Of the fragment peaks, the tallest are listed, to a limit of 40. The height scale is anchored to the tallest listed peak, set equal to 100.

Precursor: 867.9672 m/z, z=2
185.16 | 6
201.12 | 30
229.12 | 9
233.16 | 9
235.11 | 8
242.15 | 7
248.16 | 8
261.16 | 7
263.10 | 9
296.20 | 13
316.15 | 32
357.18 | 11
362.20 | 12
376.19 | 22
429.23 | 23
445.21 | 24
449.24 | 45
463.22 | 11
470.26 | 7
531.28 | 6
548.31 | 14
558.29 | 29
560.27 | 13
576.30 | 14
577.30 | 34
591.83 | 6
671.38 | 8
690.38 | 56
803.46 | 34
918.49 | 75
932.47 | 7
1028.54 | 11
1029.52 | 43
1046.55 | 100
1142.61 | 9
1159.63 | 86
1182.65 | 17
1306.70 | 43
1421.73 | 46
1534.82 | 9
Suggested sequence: LSLDFLQDILQSNTK
Confidence: 0.99
Modifications: none
Molecular formula: C77H127N19O26
Calculated mass: 1733.9200 Da
Error: -0.1 ppm
Explained intensity: 93%
Bond coverage: 12 of 14
Protein's organism: Saccharomyces cerevisiae
Order not fixed by the main ion series: L1-S2, T14-K15
Explained peaks:
185.16 | 6 [unknown]
201.12 | 30 [b2+]
229.12 | 9 [int(LD)]
233.16 | 9 [int(FL-CO)]
235.11 | 8 [int(DF-CO)]
242.15 | 7 [int(LQ)]
248.16 | 8 [y2+]
261.16 | 7 [int(FL)]
263.10 | 9 [int(DF)]
296.20 | 13 [b3-H2O+]
316.15 | 32 [int(SLD)]
357.18 | 11 [int(LQD)]
362.20 | 12 [y3+]
376.19 | 22 [int(LDF)]
429.23 | 23 [b4+]
445.21 | 24 [unknown]
449.24 | 45 [y4+]
463.22 | 11 [int(SLDF)]
470.26 | 7 [int(LQDI)]
531.28 | 6 [unknown]
548.31 | 14 [a5+]
558.29 | 29 [b5-H2O+]
560.27 | 13 [y5-NH3+]
576.30 | 14 [b5+]
577.30 | 34 [y5+]
591.83 | 6 [unknown]
671.38 | 8 [b6-H2O+]
690.38 | 56 [y6+]
803.46 | 34 [y7+]
918.49 | 75 [y8+]
932.47 | 7 [b8+]
1028.54 | 11 [unknown]
1029.52 | 43 [y9-NH3+]
1046.55 | 100 [y9+]
1142.61 | 9 [y10-NH3+]
1159.63 | 86 [y10+]
1182.65 | 17 [unknown]
1306.70 | 43 [y11+]
1421.73 | 46 [y12+]
1534.82 | 9 [y13+]

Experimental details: Sample species: Saccharomyces cerevisiae. Recorded for this sample: material: affinity pull-down eluate. Proteolytic enzyme: trypsin. The mass spectrometer was Orbitrap Fusion Lumos. Fragment m/z values are singly charged equivalents where a charge could be assigned, and as recorded otherwise.